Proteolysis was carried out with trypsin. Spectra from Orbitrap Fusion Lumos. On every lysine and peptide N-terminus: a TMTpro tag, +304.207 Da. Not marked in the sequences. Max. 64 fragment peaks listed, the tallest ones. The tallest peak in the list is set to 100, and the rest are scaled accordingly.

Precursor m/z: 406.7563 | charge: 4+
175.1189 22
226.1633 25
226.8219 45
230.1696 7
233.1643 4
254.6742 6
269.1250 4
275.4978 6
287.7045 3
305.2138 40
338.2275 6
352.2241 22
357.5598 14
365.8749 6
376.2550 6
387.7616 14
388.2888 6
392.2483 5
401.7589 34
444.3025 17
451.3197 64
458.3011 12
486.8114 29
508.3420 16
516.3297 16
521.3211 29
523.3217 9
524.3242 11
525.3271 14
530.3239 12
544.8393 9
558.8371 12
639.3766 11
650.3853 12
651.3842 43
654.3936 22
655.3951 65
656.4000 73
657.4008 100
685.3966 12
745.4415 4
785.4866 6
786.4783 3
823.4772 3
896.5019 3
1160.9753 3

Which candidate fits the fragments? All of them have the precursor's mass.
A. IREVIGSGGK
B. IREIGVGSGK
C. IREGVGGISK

The peptide is IREVIGSGGK (A).

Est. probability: 0.99
Annotated peaks: y1^2 226.16; y2^2 254.67; b2^2 287.70; tag ion 305.21; b3^2 352.22; b4^2 401.76; y1 451.32; b5^2 458.30; b6^2 486.81; y2 508.34; b7-H2O^2 521.32; b7^2 530.32; b8^2 558.84; b4-NH3 785.49